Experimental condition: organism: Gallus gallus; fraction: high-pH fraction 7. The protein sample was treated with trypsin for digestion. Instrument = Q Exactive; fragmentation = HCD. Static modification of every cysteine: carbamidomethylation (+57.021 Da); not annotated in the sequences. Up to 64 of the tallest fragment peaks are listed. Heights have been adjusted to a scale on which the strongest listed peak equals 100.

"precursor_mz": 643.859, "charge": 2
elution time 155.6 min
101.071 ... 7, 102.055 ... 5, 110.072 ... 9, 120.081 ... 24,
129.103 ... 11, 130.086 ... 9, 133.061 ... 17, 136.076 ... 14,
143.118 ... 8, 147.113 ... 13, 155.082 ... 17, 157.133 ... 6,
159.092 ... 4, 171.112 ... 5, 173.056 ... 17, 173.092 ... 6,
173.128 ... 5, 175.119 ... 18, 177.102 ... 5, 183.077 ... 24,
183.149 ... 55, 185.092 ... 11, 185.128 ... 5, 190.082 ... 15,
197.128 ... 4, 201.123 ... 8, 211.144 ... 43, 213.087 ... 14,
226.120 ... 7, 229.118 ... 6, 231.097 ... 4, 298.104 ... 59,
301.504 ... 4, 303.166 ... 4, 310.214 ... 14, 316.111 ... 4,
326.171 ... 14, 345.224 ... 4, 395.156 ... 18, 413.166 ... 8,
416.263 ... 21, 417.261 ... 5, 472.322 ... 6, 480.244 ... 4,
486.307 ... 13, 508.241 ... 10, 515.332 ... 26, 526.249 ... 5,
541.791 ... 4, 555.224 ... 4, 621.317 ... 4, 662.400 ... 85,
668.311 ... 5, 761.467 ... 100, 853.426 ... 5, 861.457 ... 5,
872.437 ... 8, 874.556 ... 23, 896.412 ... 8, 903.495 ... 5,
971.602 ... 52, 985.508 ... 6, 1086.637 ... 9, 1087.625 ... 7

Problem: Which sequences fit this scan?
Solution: [Acetyl]-SADPIVFVAAVR, probability 99%

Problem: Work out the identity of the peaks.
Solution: a(1) at 102.055 | F immonium at 120.081 | internal VA-CO at 143.118 | internal VA at 171.112 | a(2) at 173.092 | y(1) at 175.119 | b(2)-H2O at 183.077 | internal PI-CO at 183.149 | internal DP-CO at 185.092 | internal PI at 211.144 | internal DP at 213.087 | b(3)-H2O at 298.104 | internal PIV at 310.214 | b(3) at 316.111 | internal DPI at 326.171 | y(3) at 345.224 | b(4)-H2O at 395.156 | b(4) at 413.166 | y(4) at 416.263 | y(9)²⁺ at 486.307 | b(5)-H2O at 508.241 | y(5) at 515.332 | b(5) at 526.249 | y(6) at 662.400 | y(7) at 761.467 | y(8) at 874.556 | y(9) at 971.602 | y(10) at 1086.637

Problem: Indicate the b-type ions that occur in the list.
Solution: b3, b4 and b5.